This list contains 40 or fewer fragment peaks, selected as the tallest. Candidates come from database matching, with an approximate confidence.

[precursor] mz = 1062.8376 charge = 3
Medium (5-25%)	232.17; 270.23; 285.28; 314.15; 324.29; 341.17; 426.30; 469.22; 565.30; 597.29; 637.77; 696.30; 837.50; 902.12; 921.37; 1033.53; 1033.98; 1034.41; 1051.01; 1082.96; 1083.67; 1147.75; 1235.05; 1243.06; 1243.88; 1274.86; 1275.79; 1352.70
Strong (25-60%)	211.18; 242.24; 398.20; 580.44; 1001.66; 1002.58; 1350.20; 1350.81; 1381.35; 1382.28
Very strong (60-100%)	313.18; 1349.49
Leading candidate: AALGLPDQQQVAEEGIIDDEPM(ox)REGFEGR - good, 90%
PTMs: oxidation on M22 | Monoisotopic mass: 3185.4935 Da | Intensity explained: 27% | Bond coverage: 7 of 28 | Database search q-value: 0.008 | Stretches of unproven order: A1-G4, P6-D7, A12-E24, G25-E27, G28-R29
What each peak is:
  232.17 y(2)
  285.28 a(4)
  313.18 b(4)
  426.30 b(5)
  565.30 y(5)
  921.37 y(24)^3
  1033.53 y(18)^2
  1082.96 y(19)^2
  1274.86 y(22)^2
  1381.35 y(24)^2

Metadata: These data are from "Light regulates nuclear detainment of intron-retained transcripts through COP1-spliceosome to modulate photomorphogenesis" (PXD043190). Species of origin: Arabidopsis thaliana. Conditions of this sample: genotype: DCS6 overexpression (YFP tag); treatment: immunoprecipitation bait DCS6 (YFP tag). Enzyme used for proteolysis: trypsin. The fragmentation method was HCD, and the measurements were made on Orbitrap Fusion. Expect fragment mass errors of up to 0.5 m/z.